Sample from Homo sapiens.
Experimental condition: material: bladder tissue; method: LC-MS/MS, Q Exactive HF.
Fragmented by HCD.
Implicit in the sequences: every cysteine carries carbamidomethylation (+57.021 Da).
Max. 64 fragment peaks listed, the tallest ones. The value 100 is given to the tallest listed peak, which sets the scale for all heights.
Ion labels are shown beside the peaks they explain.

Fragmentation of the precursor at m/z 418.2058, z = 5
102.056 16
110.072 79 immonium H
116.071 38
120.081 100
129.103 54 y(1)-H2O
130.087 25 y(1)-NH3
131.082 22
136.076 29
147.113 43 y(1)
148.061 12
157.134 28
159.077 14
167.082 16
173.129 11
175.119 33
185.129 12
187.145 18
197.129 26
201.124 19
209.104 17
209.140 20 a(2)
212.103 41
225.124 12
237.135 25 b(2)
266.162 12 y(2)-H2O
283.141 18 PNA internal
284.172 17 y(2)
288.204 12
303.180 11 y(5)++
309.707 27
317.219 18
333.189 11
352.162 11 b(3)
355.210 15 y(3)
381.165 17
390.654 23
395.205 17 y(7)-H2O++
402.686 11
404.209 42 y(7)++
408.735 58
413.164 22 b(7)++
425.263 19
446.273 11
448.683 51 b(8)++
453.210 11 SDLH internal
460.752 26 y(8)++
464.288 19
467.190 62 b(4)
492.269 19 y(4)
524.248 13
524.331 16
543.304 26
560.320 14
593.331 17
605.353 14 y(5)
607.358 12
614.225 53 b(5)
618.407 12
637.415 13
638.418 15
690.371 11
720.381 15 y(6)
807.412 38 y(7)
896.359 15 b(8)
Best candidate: HVDDM(+15.99)PNALSALSDLHAHK (very high, 99%)
Modifications: oxidation on M5
Chemical formula: C88H139N27O30S
Observed mass: 2085.993 Da